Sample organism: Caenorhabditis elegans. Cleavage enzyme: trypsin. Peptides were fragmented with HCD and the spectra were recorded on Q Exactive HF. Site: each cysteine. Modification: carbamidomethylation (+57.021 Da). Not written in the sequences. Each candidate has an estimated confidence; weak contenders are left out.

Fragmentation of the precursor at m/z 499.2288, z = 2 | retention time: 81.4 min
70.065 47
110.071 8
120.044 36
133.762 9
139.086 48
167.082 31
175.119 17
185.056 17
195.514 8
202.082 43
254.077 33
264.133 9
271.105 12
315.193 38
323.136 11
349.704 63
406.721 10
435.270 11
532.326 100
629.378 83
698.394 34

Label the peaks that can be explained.
y1 (175.119); y3 (435.270); y4 (532.326); y5 (629.378); y5++ (315.193); b2 (202.082); y6-H3PO4 (698.394); y6-H3PO4++ (349.704); y7-H3PO4++ (406.721); b2-NH3 (185.056); b3-H3PO4 (271.105); imm(P) (70.065)

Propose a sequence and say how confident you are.
  SNS[+79.9663]PPIFR	0.99

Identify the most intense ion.
m/z 532.326 represents y4, namely the last 4 residues (PIFR), charge 1+.